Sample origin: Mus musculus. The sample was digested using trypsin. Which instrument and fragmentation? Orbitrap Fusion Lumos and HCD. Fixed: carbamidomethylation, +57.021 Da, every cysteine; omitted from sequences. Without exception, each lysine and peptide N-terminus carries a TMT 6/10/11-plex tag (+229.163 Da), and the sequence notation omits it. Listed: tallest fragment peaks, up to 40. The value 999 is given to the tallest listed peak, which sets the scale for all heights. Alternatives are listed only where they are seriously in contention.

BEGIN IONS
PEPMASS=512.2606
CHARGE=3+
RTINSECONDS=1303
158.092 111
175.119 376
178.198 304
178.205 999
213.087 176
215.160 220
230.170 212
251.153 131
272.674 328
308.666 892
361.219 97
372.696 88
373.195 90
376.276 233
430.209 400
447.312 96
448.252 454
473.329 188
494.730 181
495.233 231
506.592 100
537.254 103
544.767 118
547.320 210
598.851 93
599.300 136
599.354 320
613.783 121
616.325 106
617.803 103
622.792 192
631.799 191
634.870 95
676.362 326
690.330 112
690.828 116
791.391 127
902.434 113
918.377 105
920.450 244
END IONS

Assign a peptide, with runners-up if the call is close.
RDDQDEVSSVR - 99%

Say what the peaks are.
175.119 = y1 | 361.219 = y3 | 448.252 = y4 | 547.320 = y5 | 676.362 = y6 | 791.391 = y7 | 251.153 = b2(2+) | 616.325 = b3 | 308.666 = b3(2+) | 372.696 = b4(2+) | 430.209 = b5(2+) | 494.730 = b6(2+) | 158.092 = y1-NH3 | 599.300 = b3-NH3 | 230.170 = intact tag